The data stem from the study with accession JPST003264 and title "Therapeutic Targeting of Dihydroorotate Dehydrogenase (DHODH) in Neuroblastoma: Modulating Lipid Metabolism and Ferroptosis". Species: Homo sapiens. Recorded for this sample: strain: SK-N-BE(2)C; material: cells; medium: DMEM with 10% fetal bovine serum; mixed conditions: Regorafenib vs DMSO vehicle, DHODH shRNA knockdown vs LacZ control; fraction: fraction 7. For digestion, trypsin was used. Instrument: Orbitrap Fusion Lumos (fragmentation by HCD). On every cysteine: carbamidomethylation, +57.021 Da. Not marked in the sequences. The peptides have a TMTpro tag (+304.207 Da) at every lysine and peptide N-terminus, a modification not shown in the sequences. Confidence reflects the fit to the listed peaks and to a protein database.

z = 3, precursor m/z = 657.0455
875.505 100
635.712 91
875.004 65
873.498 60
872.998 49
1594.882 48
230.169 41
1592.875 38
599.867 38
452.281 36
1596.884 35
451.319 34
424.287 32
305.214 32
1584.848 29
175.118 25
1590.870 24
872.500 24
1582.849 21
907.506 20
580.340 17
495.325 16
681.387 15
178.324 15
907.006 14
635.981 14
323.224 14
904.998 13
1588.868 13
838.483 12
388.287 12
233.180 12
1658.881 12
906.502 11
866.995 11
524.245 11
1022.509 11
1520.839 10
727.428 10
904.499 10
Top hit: FQTM[Oxidation]EEKK
Assignment confidence: 90%
Modifications: oxidation on M4 | Matched intensity: 24% | Cleavages seen: 4 of 7 | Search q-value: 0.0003 | From protein: Large ribosomal subunit protein uL3 (RPL3, P39023) | Residues: 379-386 | Taxon: Homo sapiens | Residues whose order the peaks leave open: M4-K7
Fragment annotation: y1 = 451.319; b1 = 452.281; b2 = 580.340; b3 = 681.387; b6-CH4SO = 1022.509; a1 = 424.287; precursor-CH4SO^3 = 635.712; intact tag = 305.214